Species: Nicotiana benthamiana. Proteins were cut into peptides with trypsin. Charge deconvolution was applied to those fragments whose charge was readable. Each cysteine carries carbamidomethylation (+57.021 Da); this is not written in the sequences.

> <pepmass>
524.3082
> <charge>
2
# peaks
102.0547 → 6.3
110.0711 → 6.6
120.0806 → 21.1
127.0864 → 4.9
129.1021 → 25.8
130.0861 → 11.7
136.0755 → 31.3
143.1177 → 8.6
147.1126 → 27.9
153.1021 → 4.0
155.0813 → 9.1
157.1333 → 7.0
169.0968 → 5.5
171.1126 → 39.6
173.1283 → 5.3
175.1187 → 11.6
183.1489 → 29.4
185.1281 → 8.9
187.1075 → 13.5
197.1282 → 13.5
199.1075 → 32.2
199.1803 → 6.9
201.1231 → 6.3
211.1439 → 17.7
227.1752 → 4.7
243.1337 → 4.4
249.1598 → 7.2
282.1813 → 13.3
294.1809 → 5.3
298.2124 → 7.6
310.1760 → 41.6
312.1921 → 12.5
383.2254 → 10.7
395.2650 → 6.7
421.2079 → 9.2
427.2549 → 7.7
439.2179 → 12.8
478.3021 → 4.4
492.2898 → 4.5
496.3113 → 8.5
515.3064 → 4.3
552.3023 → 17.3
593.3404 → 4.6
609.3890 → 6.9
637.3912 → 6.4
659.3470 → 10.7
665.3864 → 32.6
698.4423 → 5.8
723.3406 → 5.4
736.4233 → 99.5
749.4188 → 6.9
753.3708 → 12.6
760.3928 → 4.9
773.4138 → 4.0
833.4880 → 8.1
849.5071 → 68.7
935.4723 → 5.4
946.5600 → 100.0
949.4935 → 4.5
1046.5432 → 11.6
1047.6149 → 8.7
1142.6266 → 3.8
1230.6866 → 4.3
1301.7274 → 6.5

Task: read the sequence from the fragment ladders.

For precursor m/z 524.3082 and charge 2+: neutral mass 1046.602 Da.

Here is the y series, read from the C-terminus and starting from water plus a proton (19.018):
y1 147.1126: +128.0948 = K
y2 310.1760: +163.0634 = Y
y3 439.2179: +129.0419 = E
y4 552.3023: +113.0844 = L/I
y5 665.3864: +113.0841 = L/I
y6 736.4233: +71.0369 = A
y7 849.5071: +113.0838 = L/I
y8 946.5600: +97.0529 = P
Last y ion to whole peptide (MH+): 101.05 = T

With a proton (1.007) as the starting point, the b ladder from the N-terminus reads:
b2 199.1075: +198.1002 = a gap that could be P + T
b3 312.1921: +113.0846 = L/I
b4 383.2254: +71.0333 = A
b5 496.3113: +113.0859 = L/I

The assignment is TPLALIEYK, and calculation gives its mass as 1046.601 Da. The ladders do not distinguish L from I.

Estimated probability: 99%
Fragment assignments:
m/z 102.0547: imm E
m/z 129.1021: y1-H2O
m/z 130.0861: y1-NH3
m/z 136.0755: imm Y
m/z 147.1126: y1
m/z 157.1333: internal LA-CO
m/z 171.1126: a2
m/z 183.1489: internal PL-CO
m/z 185.1281: internal LA
m/z 199.1075: b2
m/z 199.1803: internal LI-CO
m/z 211.1439: internal PL
m/z 227.1752: internal LI
m/z 243.1337: internal IE
m/z 282.1813: internal PLA
m/z 294.1809: b3-H2O
m/z 298.2124: internal LAL
m/z 310.1760: y2
m/z 312.1921: b3
m/z 383.2254: b4
m/z 395.2650: internal PLAL
m/z 421.2079: y3-H2O
m/z 427.2549: internal ALIE
m/z 439.2179: y3
m/z 478.3021: b5-H2O
m/z 496.3113: b5
m/z 515.3064: precursor-H2O++
m/z 552.3023: y4
m/z 637.3912: internal PLALIE
m/z 665.3864: y5
m/z 736.4233: y6
m/z 849.5071: y7
m/z 946.5600: y8